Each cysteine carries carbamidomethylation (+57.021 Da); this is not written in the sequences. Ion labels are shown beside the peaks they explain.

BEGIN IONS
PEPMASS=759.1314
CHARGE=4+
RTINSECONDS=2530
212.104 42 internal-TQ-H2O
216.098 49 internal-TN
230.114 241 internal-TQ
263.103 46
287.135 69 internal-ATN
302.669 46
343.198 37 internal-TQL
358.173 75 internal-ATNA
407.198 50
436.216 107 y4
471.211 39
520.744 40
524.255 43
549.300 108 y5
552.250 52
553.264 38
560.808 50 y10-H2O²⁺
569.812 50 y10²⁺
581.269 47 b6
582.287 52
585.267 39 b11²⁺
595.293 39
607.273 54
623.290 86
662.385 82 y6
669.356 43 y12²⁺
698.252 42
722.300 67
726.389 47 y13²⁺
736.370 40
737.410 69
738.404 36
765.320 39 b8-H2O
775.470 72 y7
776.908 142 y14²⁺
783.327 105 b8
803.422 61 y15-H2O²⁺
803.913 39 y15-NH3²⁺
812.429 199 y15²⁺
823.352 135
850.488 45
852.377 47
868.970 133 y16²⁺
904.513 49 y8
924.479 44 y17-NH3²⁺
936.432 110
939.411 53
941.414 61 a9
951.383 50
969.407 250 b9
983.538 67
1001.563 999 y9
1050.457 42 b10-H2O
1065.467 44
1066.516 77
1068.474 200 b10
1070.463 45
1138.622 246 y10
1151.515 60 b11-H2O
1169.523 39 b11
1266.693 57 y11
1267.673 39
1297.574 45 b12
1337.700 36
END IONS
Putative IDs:
1. GTLDGHSDWVTQLATNAQHPELLLSSSR | 99%
Chemical formula: C130H205N39O45
Precursor mass error: +0.4 ppm
Bond coverage: 18 of 27
Taxon: Echinococcus multilocularis
Precursor neutral mass: 3032.496 Da
Order taken from the database: G1-H6, S7-D8, S25-R28

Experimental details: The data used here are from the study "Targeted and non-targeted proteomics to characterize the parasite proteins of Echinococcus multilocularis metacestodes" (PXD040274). Biological source: Echinococcus multilocularis. Experimental condition: material: metacestode vesicle tissue; method: nanoLC C18, Q Exactive, data-dependent label-free. Enzyme: trypsin. Precursors were fragmented using HCD.